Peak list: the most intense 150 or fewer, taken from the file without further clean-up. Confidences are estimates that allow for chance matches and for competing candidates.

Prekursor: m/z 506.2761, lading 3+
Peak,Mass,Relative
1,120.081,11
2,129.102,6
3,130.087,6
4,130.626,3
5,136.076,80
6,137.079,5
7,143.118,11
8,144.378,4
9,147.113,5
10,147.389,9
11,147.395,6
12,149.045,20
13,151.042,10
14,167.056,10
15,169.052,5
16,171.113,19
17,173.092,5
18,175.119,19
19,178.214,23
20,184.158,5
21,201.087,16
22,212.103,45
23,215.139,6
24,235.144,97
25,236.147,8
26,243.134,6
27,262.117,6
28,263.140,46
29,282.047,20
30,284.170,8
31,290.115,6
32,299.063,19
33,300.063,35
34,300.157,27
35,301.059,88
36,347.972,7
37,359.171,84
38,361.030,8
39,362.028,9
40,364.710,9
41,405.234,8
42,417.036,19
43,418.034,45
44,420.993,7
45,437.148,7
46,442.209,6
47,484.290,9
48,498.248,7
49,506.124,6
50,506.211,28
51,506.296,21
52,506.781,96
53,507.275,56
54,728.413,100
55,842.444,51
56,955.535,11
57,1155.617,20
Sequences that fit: {"VYVAEINPFTVHK": "99%"}
PTMs: none
Elemental formula: C72H109N17O19
Cleavages seen: 8 of 12
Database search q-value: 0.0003
Protein match: peptidylamidoglycolate lyase (LOC113501766, A0A7E5WED5)
Stretches of unproven order: V1-Y2, A4-E5, P8-F9, T10-V11
Fragment annotation:
F immonium: 120.081
y1-H2O: 129.102
y1-NH3: 130.087
Y immonium: 136.076
Y immonium isotope: 137.079
internal VA-CO: 143.118
y1: 147.113
internal VA: 171.113
internal AE-CO: 173.092
internal AE: 201.087
internal NP: 212.103
internal EI-CO: 215.139
a2: 235.144
a2 isotope: 236.147
internal EI: 243.134
b2: 263.140
y2: 284.170
internal VAE: 300.157
internal NPF: 359.171
y6^2+: 364.710
y4: 484.290
y6: 728.413
y7: 842.444
y8: 955.535
y10: 1155.617

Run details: Organisms in this study: Spodoptera frugiperda and Trichoplusia ni. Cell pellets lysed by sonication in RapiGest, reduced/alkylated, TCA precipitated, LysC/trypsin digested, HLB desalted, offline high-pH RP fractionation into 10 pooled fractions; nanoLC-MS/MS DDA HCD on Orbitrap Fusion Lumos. Sample conditions: strain: High Five; material: cells; extract: tryptic peptides, high pH reversed-phase prefractionated; method: MaxQuant Andromeda peak list, HCD FTMS. The proteins were cleaved with trypsin. These are deconvoluted peaks, so an ion of higher charge, the precursor included, can appear at its 1+ m/z.